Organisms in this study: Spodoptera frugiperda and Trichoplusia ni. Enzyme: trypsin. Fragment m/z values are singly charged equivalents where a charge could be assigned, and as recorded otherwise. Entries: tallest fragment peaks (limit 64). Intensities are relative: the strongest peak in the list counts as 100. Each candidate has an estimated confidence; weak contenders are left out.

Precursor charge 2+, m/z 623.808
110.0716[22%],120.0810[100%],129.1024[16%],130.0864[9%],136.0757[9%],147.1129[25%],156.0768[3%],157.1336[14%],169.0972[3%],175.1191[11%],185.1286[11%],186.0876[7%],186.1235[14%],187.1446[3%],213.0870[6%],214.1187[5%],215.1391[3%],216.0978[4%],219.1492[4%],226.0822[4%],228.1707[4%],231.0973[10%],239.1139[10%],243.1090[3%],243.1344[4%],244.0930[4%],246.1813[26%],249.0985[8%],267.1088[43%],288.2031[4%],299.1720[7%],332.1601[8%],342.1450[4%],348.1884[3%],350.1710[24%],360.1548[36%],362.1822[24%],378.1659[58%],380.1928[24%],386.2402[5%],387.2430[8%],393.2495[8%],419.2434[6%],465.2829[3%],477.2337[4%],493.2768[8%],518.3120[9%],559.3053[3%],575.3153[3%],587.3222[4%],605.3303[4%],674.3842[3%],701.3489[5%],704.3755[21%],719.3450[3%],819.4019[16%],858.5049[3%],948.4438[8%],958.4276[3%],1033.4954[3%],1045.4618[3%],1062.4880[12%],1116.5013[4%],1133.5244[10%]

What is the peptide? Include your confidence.
IANEDGEVMIR (confident, 99%)

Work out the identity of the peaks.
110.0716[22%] unassigned,120.0810[100%] unassigned,129.1024[16%] unassigned,130.0864[9%] unassigned,136.0757[9%] unassigned,147.1129[25%] unassigned,156.0768[3%] unassigned,157.1336[14%] a2,169.0972[3%] unassigned,175.1191[11%] y1,185.1286[11%] b2,186.0876[7%] unassigned,186.1235[14%] unassigned,187.1446[3%] unassigned,213.0870[6%] unassigned,214.1187[5%] unassigned,215.1391[3%] unassigned,216.0978[4%] unassigned,219.1492[4%] unassigned,226.0822[4%] unassigned,228.1707[4%] unassigned,231.0973[10%] unassigned,239.1139[10%] unassigned,243.1090[3%] unassigned,243.1344[4%] unassigned,244.0930[4%] unassigned,246.1813[26%] unassigned,249.0985[8%] unassigned,267.1088[43%] unassigned,288.2031[4%] y2,299.1720[7%] b3,332.1601[8%] unassigned,342.1450[4%] unassigned,348.1884[3%] unassigned,350.1710[24%] unassigned,360.1548[36%] unassigned,362.1822[24%] unassigned,378.1659[58%] unassigned,380.1928[24%] unassigned,386.2402[5%] unassigned,387.2430[8%] unassigned,393.2495[8%] unassigned,419.2434[6%] y3,465.2829[3%] unassigned,477.2337[4%] unassigned,493.2768[8%] unassigned,518.3120[9%] y4,559.3053[3%] unassigned,575.3153[3%] unassigned,587.3222[4%] unassigned,605.3303[4%] unassigned,674.3842[3%] unassigned,701.3489[5%] unassigned,704.3755[21%] y6,719.3450[3%] unassigned,819.4019[16%] y7,858.5049[3%] unassigned,948.4438[8%] y8,958.4276[3%] unassigned,1033.4954[3%] unassigned,1045.4618[3%] y9-NH3,1062.4880[12%] y9,1116.5013[4%] y10-NH3,1133.5244[10%] y10

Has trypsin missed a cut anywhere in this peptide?
There are none.